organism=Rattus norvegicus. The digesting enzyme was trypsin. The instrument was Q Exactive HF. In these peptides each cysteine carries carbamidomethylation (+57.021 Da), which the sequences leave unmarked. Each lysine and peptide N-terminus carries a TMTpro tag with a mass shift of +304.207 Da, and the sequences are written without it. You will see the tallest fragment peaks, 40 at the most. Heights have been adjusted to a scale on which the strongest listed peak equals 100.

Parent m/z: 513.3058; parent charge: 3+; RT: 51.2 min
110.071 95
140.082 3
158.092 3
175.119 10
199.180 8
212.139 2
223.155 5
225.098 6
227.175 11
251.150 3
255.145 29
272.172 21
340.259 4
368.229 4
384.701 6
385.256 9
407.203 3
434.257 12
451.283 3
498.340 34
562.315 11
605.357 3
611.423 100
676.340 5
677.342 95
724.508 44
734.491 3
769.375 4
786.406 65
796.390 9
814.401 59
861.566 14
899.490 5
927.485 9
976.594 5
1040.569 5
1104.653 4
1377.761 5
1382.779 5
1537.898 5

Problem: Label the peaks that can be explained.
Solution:
m/z 110.071: H immonium
m/z 158.092: y1-NH3
m/z 175.119: y1
m/z 199.180: int(II-CO)
m/z 223.155: int(HI-CO)
m/z 227.175: int(II)
m/z 251.150: int(HI)
m/z 255.145: y2-NH3
m/z 272.172: y2
m/z 340.259: int(III)
m/z 368.229: y3-NH3
m/z 385.256: y3
m/z 434.257: b1
m/z 498.340: y4
m/z 562.315: b2
m/z 611.423: y5
m/z 677.342: b3
m/z 724.508: y6
m/z 786.406: a4
m/z 796.390: b4-H2O
m/z 814.401: b4
m/z 861.566: y7
m/z 899.490: a5
m/z 927.485: b5
m/z 976.594: y8
m/z 1040.569: b6
m/z 1104.653: y9
m/z 1537.898: p

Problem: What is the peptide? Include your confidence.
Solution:
1. EQDHIIIIPR (confidence 0.99)

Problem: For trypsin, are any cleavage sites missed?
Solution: None were missed.